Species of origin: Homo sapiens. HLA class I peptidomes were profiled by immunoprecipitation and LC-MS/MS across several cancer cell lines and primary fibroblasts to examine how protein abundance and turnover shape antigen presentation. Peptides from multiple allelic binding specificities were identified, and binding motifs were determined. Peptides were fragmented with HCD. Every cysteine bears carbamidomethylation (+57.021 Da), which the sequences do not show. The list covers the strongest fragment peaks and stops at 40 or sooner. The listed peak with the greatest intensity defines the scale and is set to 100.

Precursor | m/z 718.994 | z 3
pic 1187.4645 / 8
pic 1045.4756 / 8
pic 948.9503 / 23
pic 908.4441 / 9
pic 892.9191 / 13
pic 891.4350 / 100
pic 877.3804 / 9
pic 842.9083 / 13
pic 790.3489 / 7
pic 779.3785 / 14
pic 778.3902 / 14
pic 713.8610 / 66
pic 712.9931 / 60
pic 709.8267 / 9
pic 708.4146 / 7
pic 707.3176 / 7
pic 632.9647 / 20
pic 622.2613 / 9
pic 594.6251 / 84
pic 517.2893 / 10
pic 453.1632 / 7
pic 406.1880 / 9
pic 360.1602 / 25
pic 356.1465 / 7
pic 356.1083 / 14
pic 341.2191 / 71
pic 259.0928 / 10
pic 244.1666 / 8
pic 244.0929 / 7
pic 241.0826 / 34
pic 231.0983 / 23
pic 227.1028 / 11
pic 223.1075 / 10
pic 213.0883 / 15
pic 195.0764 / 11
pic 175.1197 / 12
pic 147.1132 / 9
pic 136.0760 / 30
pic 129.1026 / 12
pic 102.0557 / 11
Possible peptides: {"EEDPEEPRKPASAPSEACR": "99%"}
Formula: C87H139N27O35S | Cleavages seen: 12 of 18 | From protein: Rho family-interacting cell polarization regulator 2 (RIPOR2, Q9Y4F9) | Taxon: Homo sapiens | Observed mass: 2153.960 Da | Order taken from the database: P7-K9, P10-A11, S15-E16, A17-C18
Ion assignments:
pic 1187.4645 / 8 <none>
pic 1045.4756 / 8 <y10+>
pic 948.9503 / 23 <y17++>
pic 908.4441 / 9 <none>
pic 892.9191 / 13 <none>
pic 891.4350 / 100 <y16++>
pic 877.3804 / 9 <y8+>
pic 842.9083 / 13 <y15++>
pic 790.3489 / 7 <y7+>
pic 779.3785 / 14 <none>
pic 778.3902 / 14 <y14++>
pic 713.8610 / 66 <y13++>
pic 712.9931 / 60 <parent-H2O+++>
pic 709.8267 / 9 <b13-H2O++>
pic 708.4146 / 7 <none>
pic 707.3176 / 7 <none>
pic 632.9647 / 20 <y17+++>
pic 622.2613 / 9 <y5+>
pic 594.6251 / 84 <y16+++>
pic 517.2893 / 10 <none>
pic 453.1632 / 7 <b4-H2O+>
pic 406.1880 / 9 <y3+>
pic 360.1602 / 25 <y6++>
pic 356.1465 / 7 <int PEE>
pic 356.1083 / 14 <b3-H2O+>
pic 341.2191 / 71 <none>
pic 259.0928 / 10 <b2+>
pic 244.1666 / 8 <none>
pic 244.0929 / 7 <none>
pic 241.0826 / 34 <b2-H2O+>
pic 231.0983 / 23 <a2+>
pic 227.1028 / 11 <int PE>
pic 223.1075 / 10 <none>
pic 213.0883 / 15 <int DP>
pic 195.0764 / 11 <none>
pic 175.1197 / 12 <y1+>
pic 147.1132 / 9 <none>
pic 136.0760 / 30 <none>
pic 129.1026 / 12 <none>
pic 102.0557 / 11 <a1+>